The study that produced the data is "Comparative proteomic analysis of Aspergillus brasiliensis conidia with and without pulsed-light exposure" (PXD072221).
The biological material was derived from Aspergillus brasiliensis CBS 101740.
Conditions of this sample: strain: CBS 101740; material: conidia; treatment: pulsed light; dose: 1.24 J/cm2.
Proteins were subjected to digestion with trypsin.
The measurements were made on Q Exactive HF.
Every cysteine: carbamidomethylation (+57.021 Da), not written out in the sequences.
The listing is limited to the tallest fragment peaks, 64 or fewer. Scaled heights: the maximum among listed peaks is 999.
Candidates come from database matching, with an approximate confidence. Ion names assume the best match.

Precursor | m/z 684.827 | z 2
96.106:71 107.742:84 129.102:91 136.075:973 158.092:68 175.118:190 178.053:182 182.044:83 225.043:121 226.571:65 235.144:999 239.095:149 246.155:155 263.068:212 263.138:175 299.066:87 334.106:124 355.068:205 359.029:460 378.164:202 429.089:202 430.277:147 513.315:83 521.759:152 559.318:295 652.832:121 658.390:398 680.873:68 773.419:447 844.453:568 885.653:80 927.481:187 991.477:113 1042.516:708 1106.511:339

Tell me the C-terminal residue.
Arginine (R).

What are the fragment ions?
175.12 (y1 +R), 246.16 (y2 +A), 430.28 (y4 +AI), 559.32 (y5 +E), 658.39 (y6 +V), 773.42 (y7 +D), 844.45 (y8 +A), 991.48 (y9 +M[+15.9949]), 1106.51 (y10 +D), 263.14 (b2 +YV), 378.16 (b3 +D), 158.09 (y1-NH3), 927.48 (y9-CH4SO), 1042.52 (y10-CH4SO), 235.14 (a2), 263.07 (internal DM[+15.9949]), 334.11 (internal DM[+15.9949]A), 136.08 (imm(Y))

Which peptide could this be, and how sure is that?
YVDM[+15.9949]ADVEAIAR (0.99)

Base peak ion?
m/z 235.144 is identified as a2, representing the first 2 residues (YV), charge 1+, minus CO.

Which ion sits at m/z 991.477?
The peak at m/z 991.477 belongs to y9, i.e. the last 9 residues (MADVEAIAR), charge 1+.

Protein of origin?
Eisosome protein 1 (ASPBRDRAFT_45014, A0A1L9UGF9), residues 428 to 439.

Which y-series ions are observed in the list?
y1, y2, y4, y5, y6, y7, y8, y9 and y10.